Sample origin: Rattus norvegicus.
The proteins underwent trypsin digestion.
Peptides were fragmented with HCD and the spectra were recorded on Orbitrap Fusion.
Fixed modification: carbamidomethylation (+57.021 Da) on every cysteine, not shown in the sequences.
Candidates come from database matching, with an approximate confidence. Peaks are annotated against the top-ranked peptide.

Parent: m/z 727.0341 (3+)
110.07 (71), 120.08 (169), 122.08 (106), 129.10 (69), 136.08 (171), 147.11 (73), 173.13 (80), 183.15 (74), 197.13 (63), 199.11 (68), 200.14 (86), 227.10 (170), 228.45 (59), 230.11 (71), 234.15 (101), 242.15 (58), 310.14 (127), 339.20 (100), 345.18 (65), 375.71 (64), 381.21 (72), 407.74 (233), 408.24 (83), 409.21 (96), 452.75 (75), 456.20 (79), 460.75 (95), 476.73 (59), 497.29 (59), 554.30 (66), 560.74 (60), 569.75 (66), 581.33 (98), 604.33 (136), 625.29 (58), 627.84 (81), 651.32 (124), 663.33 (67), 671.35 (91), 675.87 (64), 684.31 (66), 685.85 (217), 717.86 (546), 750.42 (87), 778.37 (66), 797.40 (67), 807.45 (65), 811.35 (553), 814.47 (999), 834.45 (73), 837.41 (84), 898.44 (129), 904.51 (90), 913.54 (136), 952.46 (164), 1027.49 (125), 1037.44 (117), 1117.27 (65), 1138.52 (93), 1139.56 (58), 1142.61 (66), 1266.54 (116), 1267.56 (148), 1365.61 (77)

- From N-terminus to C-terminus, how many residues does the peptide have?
  Number of residues: 18.

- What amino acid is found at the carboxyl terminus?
  K, that is, lysine.

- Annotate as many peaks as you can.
  120.08 [F immonium]; 129.10 [y1-H2O+]; 147.11 [y1+]; 197.13 [internal VP]; 199.11 [internal PE-CO]; 227.10 [internal PE]; 230.11 [internal TQ]; 234.15 [y2+]; 242.15 [internal LQ]; 339.20 [internal PLQ]; 345.18 [y3-H2O+]; 407.74 [y7++]; 560.74 [b9-H2O++]; 569.75 [b9++]; 581.33 [internal PLQLE]; 604.33 [y5+]; 627.84 [y11-NH3++]; 651.32 [b5+]; 675.87 [y12-H2O++]; 811.35 [b6+]; 814.47 [y7+]; 913.54 [y8+]; 1037.44 [b8+]; 1138.52 [b9+]; 1266.54 [b10+]; 1365.61 [b11+]

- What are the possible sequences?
  FRFEACPETQVPLQLESK
P(correct): 99%
Alternatives: none close